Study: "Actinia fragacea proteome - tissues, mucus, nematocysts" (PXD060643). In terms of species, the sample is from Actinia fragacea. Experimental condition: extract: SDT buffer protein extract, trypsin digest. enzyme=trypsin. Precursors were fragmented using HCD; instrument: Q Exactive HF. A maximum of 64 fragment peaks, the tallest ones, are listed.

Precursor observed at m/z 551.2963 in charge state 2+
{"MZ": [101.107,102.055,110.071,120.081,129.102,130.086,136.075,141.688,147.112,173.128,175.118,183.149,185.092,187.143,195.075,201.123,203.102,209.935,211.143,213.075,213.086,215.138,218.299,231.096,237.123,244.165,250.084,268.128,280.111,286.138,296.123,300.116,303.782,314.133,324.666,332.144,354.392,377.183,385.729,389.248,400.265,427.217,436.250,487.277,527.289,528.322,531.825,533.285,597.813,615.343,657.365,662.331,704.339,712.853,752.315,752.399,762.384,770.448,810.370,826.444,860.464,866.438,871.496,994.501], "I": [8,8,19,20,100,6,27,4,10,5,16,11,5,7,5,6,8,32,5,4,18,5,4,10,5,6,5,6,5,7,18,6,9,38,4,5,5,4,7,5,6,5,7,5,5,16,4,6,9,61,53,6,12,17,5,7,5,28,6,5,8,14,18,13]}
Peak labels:
mz,ion
147.112,y1 +K
244.165,y2 +P
400.265,y3 +R
528.322,y4 +Q
657.365,y5 +E
770.448,y6 +I
385.729,y6²⁺
871.496,y7 +T
436.250,y7²⁺
231.096,b2 +[+42.0106]-ST
332.144,b3 +T
129.102,y1-H2O
130.086,y1-NH3
213.086,b2-H2O
314.133,b3-H2O
427.217,b4-H2O
102.055,a1
203.102,a2
527.289,internal IEQR
101.107,Imm-K
Peptide call: [+42.0106]-STTIEQRPK
How sure: 99%
Runners-up: nothing close
PTMs: acetylation on the N-terminus; Error: -4.1 ppm; Intensity explained: 45%; Measured neutral mass: 1100.578 Da